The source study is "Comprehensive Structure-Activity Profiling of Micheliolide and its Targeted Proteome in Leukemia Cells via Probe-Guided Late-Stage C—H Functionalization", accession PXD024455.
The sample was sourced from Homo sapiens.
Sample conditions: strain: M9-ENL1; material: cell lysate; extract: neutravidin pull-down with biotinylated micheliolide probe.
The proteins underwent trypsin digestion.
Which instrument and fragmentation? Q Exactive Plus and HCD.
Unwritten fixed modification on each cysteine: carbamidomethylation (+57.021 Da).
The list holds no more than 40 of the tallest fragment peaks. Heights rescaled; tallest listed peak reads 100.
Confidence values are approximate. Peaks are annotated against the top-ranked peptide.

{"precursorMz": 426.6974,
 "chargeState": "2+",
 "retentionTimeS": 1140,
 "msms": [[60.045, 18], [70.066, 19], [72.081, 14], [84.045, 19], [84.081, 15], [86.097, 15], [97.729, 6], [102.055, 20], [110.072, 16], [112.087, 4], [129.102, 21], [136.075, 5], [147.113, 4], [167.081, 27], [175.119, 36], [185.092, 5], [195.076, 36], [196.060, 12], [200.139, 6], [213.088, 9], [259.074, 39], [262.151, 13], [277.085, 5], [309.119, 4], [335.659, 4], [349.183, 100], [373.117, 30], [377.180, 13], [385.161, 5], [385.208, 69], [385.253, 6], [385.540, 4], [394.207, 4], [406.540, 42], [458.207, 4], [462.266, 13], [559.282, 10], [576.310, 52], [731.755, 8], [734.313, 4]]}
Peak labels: 349.183 is y3 | 576.310 is y5 | 259.074 is b2-H2O | 175.119 is y1 | 373.117 is b3-H2O | 102.055 is a1 | 84.045 is E-H2O immonium | 60.045 is S immonium | 86.097 is L/I immonium | 262.151 is y2 | 462.266 is y4 | 559.282 is y5-NH3 | 213.088 is b2-CH4SO | 277.085 is b2 | 112.087 is R-NH3 immonium
Putative peptide: EM[Oxidation]NISSR (confidence 0.99)
PTMs: oxidation on M2
Error: -0.6 ppm
Bond coverage: 5 of 6
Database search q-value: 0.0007
Source protein: WD repeat- and FYVE domain-containing protein 4 (WDFY4, Q6ZS81)
Protein's organism: Homo sapiens
Neutral mass: 851.380 Da
Residues whose order the peaks leave open: E1-M2